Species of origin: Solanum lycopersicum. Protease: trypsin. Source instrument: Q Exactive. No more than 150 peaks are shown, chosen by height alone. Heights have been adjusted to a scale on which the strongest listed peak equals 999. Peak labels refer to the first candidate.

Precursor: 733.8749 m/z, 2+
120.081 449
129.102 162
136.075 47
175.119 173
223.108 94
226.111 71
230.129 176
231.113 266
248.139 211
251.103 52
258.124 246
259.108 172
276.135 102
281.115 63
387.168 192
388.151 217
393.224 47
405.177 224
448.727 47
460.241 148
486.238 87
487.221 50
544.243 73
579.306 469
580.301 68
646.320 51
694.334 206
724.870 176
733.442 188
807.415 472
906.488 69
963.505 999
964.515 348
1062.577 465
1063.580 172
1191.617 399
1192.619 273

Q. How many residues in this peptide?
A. Residues: 12.

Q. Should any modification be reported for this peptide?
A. Modifications to report: none.

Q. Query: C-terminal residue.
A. It is arginine (R).

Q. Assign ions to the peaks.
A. 175.119 = y1 +R, 393.224 = y3 +FA, 579.306 = y4 +W, 694.334 = y5 +D, 807.415 = y6 +L, 906.488 = y7 +V, 963.505 = y8 +G, 1062.577 = y9 +V, 1191.617 = y10 +E, 276.135 = b2 +QF, 405.177 = b3 +E, 258.124 = b2-H2O, 259.108 = b2-NH3, 387.168 = b3-H2O, 388.151 = b3-NH3, 486.238 = b4-H2O, 487.221 = b4-NH3, 544.243 = b5-NH3, 248.139 = a2, 724.870 = parent-H2O 2+, 120.081 = immonium F, 964.515 = y8 isotope, 1063.580 = y9 isotope, 1192.619 = y10 isotope

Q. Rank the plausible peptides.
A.
  QFEVGVLDWFAR, 99%